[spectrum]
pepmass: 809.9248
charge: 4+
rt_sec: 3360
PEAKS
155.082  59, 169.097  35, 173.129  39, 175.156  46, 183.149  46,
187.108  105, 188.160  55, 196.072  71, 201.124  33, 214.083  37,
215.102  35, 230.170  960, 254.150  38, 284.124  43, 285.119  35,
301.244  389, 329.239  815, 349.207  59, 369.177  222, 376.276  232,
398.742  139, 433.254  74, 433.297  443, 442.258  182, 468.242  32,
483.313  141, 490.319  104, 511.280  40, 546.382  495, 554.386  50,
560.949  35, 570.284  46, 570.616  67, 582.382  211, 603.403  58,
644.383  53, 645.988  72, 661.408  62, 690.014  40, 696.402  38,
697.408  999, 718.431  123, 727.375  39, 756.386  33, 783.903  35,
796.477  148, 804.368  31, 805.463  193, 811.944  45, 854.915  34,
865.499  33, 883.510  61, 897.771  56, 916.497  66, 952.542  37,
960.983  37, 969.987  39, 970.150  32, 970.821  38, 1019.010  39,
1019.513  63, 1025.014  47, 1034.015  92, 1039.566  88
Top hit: (+229.16)-VPGVDVSSSLGAGSVEVQAPSLQSGDIGK(+229.16) plus a calcium ion in place of two protons (+37.947 Da), site not determined
Assignment confidence: 0.90
From protein: AHNAK nucleoprotein (Ahnak, E9Q616); Location: 277-305; Protein's organism: Mus musculus; Precursor neutral mass: 3235.670 Da
Assigned peaks:
- y(1), 376.276
- y(2), 433.297
- y(3), 546.382
- y(4), 661.408
- y(5), 718.431
- y(6), 805.463
- y(17)^2, 969.987
- y(19)^2, 1034.015
- b(1), 329.239
- b(3), 483.313
- b(4), 582.382
- b(5), 697.408
- b(6), 796.477
- b(7), 883.510
- y(4)-17, 644.383
- y(7)-17, 916.497
- y(17)-18^2, 960.983
- y(19)-18^2, 1025.014
- b(7)-18, 865.499
- b(9)-18, 1039.566
- a(1), 301.244
- a(4), 554.386
- internal PG, 155.082
- internal AP, 169.097
- internal SL-28, 173.129
- internal VS, 187.108
- internal SL, 201.124
- internal VD, 215.102
- internal PGV, 254.150
- internal PGVD, 369.177
- internal PGVDV, 468.242
- internal PSLQSG, 570.284
- cleaved tag, 230.170

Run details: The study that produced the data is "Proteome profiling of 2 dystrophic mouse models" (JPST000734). Source species: Mus musculus. Recorded for this sample: strain: C57BL/6 background; material: tibialis anterior muscle; health: mixed: healthy and Duchenne muscular dystrophy models; multiplexed genotypes: wild type, mdx, mdx52 (3 mice each); fraction: IEF fraction 13. Proteins were subjected to digestion with trypsin. Fragmentation: HCD; instrument: Q Exactive.